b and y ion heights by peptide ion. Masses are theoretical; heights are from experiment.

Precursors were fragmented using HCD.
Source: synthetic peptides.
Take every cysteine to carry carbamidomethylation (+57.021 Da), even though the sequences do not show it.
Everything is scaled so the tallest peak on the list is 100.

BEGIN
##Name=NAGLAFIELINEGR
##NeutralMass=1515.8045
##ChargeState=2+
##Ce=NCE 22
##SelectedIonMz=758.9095
# Ion m/z | abundance | ion
175.119 | 3 | y1
186.087 | 27 | b2
232.140 | 11 | y2
243.109 | 41 | b3
356.193 | 61 | b4
361.183 | 9 | y3
427.230 | 52 | b5
475.226 | 50 | y4
574.298 | 34 | b6
581.317 | 2 | y10²⁺
588.310 | 38 | y5
637.859 | 3 | y11²⁺
666.370 | 16 | y12²⁺
687.382 | 28 | b7
701.394 | 33 | y6
701.888 | 6 | y13²⁺
816.425 | 16 | b8
830.437 | 89 | y7
929.509 | 19 | b9
943.521 | 78 | y8
1042.593 | 19 | b10
1090.589 | 92 | y9
1156.636 | 3 | b11
1161.626 | 100 | y10
1274.710 | 8 | y11
1285.679 | 5 | b12
1331.732 | 16 | y12
1342.700 | 2 | b13
END

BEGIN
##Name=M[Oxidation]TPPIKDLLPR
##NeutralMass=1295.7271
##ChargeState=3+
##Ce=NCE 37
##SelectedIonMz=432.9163
# Ion m/z | abundance | ion
136.589 | 1 | y2²⁺
175.119 | 36 | y1
249.090 | 11 | b2
272.172 | 78 | y2
371.235 | 21 | y6²⁺
385.256 | 34 | y3
427.777 | 5 | y7²⁺
476.303 | 44 | y8²⁺
498.340 | 92 | y4
524.829 | 33 | y9²⁺
613.367 | 100 | y5
741.462 | 86 | y6
854.546 | 29 | y7
951.599 | 59 | y8
END

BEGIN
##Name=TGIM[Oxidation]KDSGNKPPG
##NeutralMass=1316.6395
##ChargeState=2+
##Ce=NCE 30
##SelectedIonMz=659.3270
# Ion m/z | abundance | ion
173.092 | 13 | y2
270.145 | 100 | y3
272.160 | 4 | b3
419.196 | 6 | b4
450.233 | 1 | y9²⁺
523.750 | 9 | y10²⁺
524.758 | 3 | b10²⁺
573.285 | 17 | b11²⁺
580.292 | 4 | y11²⁺
608.803 | 3 | y12²⁺
656.336 | 6 | y7
662.318 | 6 | b6
771.363 | 6 | y8
899.458 | 4 | y9
920.414 | 7 | b9
1048.509 | 26 | b10
END

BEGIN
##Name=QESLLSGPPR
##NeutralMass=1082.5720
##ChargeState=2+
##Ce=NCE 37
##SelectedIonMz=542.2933
# Ion m/z | abundance | ion
175.119 | 8 | y1
258.108 | 11 | b2
272.172 | 4 | y2
345.140 | 6 | b3
369.224 | 14 | y3
370.227 | 2 | y7²⁺
426.246 | 38 | y4
513.278 | 100 | y5
626.362 | 57 | y6
739.446 | 13 | y7
826.478 | 48 | y8
955.521 | 7 | y9
END

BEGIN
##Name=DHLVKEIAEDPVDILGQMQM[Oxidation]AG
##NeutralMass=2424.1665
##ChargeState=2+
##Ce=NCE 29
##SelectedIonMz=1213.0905
# Ion m/z | abundance | ion
253.093 | 29 | b2
294.112 | 28 | y3
366.177 | 52 | b3
422.170 | 39 | y4
465.246 | 42 | b4
553.211 | 45 | y5
593.341 | 13 | b5
681.269 | 10 | y6
722.383 | 35 | b6
731.365 | 39 | b13²⁺
738.291 | 41 | y7
787.907 | 22 | b14²⁺
835.467 | 53 | b7
844.449 | 14 | b15²⁺
851.375 | 46 | y8
906.504 | 28 | b8
936.989 | 18 | b17²⁺
964.459 | 21 | y9
1002.509 | 23 | b18²⁺
1035.547 | 44 | b9
1066.538 | 14 | b19²⁺
1079.486 | 8 | y10
1140.056 | 16 | b20²⁺
1150.574 | 100 | b10
1175.574 | 21 | b21²⁺
1275.607 | 30 | y12
1346.695 | 18 | b12
1461.722 | 12 | b13
1574.806 | 8 | b14
END

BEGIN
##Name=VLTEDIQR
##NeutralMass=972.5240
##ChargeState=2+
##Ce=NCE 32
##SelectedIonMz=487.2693
# Ion m/z | abundance | ion
175.119 | 7 | y1
213.160 | 17 | b2
303.178 | 3 | y2
416.262 | 17 | y3
531.289 | 22 | y4
660.331 | 19 | y5
761.379 | 100 | y6
874.463 | 16 | y7
END